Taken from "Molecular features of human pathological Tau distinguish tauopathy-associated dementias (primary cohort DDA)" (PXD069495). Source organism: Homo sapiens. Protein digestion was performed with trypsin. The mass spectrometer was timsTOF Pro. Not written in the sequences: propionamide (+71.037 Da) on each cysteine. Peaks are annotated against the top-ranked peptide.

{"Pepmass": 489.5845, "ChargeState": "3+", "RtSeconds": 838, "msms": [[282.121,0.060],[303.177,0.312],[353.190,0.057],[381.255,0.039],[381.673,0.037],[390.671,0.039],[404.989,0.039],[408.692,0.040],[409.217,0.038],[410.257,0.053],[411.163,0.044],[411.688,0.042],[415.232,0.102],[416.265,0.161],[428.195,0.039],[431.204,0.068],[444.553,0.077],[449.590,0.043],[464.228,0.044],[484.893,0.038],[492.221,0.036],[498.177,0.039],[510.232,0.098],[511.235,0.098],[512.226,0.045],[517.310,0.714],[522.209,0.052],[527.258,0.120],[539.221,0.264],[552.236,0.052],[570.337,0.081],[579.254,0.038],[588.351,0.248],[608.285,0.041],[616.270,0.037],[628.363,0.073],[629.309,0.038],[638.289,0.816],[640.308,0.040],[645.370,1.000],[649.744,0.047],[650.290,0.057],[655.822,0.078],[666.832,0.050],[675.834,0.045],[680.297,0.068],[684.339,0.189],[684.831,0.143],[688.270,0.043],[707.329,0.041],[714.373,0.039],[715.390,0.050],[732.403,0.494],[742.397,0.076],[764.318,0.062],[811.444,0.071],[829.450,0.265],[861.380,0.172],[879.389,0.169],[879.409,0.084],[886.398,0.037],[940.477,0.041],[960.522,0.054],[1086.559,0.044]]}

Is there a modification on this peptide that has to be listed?
No modifications to list.

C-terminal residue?
Arginine (R).

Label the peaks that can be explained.
y2 at 303.177, y3 at 416.265, y4 at 517.310, y5 at 588.351, y6 at 645.370, y7 at 732.403, y8 at 829.450, y8(2+) at 415.232, y10 at 1086.559, y12(2+) at 655.822, y13(2+) at 684.339, b5 at 510.232, b6 at 638.289, b8(2+) at 411.688, b9 at 879.389, y5-H2O at 570.337, y8-H2O at 811.444, y9-NH3 at 940.477, y13-NH3(2+) at 675.834, b5-H2O at 492.221, b9-H2O at 861.380, b9-H2O(2+) at 431.204, int. GSH at 282.121, int. GSHE at 411.163

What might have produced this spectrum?
VGSHEQPSGATLQR (prob. 99%)

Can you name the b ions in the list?
b5, b6, b8 and b9.

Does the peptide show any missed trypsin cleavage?
Missed cleavages: none.